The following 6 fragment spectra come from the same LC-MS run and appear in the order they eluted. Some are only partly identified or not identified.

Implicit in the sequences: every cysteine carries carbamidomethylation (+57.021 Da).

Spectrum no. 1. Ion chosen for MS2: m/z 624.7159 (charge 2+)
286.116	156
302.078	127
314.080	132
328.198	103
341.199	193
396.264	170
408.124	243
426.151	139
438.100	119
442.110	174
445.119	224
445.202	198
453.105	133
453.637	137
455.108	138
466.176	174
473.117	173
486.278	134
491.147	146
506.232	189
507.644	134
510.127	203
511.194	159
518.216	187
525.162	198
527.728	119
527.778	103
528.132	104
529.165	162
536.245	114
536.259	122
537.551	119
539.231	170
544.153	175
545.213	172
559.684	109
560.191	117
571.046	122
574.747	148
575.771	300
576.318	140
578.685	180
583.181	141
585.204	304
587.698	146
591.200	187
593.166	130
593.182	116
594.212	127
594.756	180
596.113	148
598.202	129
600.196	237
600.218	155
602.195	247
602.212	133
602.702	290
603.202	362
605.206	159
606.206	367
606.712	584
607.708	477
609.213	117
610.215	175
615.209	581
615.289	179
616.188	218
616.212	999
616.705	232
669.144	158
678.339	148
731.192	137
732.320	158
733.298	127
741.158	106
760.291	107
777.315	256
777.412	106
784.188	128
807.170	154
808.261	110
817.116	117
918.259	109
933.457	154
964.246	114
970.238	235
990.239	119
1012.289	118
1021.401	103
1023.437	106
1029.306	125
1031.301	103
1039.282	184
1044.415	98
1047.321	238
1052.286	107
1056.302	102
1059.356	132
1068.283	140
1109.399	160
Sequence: unidentified

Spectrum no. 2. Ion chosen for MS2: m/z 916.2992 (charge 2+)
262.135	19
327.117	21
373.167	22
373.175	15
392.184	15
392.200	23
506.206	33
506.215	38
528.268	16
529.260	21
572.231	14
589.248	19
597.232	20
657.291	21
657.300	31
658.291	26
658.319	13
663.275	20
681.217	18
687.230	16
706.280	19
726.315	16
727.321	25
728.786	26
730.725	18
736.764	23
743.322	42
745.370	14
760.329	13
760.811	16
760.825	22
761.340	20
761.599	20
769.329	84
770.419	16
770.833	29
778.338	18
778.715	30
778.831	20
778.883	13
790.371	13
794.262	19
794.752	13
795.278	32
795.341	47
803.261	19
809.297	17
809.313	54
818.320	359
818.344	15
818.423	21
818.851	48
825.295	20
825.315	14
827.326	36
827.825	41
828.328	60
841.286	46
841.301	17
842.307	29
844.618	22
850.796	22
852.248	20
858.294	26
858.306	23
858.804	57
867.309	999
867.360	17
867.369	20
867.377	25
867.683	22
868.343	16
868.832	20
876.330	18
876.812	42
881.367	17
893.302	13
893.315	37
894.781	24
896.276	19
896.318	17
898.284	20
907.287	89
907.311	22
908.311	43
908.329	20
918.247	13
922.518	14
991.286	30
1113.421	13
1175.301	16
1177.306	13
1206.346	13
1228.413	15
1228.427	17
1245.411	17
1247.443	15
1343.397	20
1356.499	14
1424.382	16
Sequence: no peptide assigned

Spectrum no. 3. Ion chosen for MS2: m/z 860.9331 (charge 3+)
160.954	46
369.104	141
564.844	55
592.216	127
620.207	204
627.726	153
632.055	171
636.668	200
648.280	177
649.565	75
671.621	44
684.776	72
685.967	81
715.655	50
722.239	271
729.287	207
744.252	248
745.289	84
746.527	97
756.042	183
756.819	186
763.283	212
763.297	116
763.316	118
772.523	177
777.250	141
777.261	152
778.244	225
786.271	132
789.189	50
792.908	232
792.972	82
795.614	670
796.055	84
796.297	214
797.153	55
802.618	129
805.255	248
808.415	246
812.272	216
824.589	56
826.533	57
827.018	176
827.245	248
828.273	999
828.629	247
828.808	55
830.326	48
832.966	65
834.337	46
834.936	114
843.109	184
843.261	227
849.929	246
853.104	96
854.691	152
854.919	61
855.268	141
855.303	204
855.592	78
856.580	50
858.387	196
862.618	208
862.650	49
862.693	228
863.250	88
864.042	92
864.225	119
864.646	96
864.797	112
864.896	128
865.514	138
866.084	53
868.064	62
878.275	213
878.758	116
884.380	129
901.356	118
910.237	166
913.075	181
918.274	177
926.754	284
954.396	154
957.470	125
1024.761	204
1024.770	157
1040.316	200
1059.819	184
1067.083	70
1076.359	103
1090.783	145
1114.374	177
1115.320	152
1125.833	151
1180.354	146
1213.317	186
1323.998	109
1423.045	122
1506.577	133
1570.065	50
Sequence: unassigned

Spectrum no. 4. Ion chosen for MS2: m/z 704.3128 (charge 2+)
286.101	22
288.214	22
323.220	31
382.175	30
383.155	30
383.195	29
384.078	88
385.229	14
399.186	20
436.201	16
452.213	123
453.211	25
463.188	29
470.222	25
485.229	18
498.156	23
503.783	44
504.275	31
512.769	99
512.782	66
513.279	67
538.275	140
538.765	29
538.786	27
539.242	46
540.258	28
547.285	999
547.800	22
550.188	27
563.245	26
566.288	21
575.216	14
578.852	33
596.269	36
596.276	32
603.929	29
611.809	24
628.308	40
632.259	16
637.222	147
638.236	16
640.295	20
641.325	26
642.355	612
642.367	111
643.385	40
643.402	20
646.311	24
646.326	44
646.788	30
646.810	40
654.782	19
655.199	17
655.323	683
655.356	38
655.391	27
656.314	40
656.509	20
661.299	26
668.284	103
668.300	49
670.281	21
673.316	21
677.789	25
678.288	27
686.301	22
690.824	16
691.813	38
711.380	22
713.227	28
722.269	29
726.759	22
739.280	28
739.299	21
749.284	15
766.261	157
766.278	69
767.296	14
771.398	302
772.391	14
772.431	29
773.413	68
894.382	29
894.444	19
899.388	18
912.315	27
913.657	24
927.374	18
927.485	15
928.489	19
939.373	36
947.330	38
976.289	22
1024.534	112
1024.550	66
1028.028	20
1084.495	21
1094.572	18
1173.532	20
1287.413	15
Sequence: no confident match

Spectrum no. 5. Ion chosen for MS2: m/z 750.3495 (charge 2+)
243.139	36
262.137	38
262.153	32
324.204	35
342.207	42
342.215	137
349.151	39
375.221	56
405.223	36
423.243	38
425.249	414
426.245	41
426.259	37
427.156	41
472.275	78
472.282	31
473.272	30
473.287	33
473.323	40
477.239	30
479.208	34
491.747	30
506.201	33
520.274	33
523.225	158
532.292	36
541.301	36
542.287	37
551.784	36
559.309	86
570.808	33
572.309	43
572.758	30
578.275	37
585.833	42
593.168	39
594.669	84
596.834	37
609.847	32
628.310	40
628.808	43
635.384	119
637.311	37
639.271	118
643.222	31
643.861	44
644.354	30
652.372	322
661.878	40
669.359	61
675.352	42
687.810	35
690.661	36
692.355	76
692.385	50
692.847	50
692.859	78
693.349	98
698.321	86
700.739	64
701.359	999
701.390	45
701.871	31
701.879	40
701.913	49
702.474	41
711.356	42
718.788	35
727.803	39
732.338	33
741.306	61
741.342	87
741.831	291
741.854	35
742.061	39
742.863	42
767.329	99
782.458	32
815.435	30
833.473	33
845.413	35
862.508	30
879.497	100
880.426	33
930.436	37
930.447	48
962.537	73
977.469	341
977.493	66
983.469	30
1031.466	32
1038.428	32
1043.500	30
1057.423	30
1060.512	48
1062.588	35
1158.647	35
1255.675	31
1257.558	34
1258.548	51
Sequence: unassigned

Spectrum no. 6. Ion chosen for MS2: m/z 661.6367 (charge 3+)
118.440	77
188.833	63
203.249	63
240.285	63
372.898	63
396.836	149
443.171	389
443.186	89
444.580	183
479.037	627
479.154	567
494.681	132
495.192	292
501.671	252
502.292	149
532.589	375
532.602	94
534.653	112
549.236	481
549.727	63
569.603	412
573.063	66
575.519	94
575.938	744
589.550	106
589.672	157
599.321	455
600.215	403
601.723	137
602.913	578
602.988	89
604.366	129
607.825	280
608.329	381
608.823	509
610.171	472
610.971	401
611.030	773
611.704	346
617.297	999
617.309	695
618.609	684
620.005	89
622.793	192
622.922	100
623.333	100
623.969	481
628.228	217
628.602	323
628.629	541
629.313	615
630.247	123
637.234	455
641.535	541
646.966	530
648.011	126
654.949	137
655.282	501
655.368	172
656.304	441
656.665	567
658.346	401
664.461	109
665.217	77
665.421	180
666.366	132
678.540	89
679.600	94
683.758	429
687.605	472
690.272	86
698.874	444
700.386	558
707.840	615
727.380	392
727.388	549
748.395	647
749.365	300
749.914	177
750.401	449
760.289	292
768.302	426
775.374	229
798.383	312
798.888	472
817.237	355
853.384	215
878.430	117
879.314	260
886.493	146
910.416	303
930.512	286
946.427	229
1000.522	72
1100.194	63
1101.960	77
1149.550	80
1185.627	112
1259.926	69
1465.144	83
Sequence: unassigned

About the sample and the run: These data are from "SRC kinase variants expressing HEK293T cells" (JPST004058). The sample analysed here came from Homo sapiens. Recorded for this sample: strain: HEK293T; material: cell lysate; extract: TiO2 phosphopeptide enrichment. Cleaved with trypsin.